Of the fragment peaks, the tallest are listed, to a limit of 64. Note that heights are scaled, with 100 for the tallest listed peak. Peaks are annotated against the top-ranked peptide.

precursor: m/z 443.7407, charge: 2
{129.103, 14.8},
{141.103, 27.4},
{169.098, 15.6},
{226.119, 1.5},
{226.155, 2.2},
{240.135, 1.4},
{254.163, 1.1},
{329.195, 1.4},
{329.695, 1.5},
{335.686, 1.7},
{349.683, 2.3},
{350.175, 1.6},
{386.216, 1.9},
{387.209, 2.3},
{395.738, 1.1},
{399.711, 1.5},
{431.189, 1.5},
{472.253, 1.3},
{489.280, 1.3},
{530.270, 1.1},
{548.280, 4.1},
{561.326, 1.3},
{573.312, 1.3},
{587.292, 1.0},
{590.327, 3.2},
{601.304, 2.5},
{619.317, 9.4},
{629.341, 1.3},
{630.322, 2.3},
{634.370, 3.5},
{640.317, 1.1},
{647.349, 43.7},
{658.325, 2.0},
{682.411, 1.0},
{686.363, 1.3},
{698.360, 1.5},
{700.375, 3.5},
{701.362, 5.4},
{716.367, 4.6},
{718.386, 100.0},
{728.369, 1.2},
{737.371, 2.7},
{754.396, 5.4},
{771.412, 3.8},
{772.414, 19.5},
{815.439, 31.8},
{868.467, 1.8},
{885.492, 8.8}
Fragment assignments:
489.28 → y4
590.33 → y5
647.35 → y6
718.39 → y7
815.44 → y8
169.10 → b2
240.14 → b3
472.25 → y4-17
629.34 → y6-18
630.32 → y6-17
700.38 → y7-18
701.36 → y7-17
399.71 → y8-17(2+)
141.10 → a2
226.12 → PAG internal
386.22 → AGTR internal
Candidate: APAGTRSQV
Confidence: 0.99
Elemental formula: C36H63N13O13
Monoisotopic mass: 885.4668 Da
Mass error: +0.0 ppm
Matched intensity: 69%
Source protein: Treacle protein (TCOF1, Q13428)
Protein positions: 283-291
Neutral mass: 885.467 Da
Residues the ladder does not order: R6-V9

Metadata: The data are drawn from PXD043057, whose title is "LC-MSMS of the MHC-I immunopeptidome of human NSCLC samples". The specimen is from Homo sapiens. Sample details: material: lung tumor tissue; clinical group: non-small cell lung carcinoma; extract: MHC class I immunoprecipitation (W6/32), eluted peptides. The peptides were measured without protease digestion. The measurements were made on orbitrap.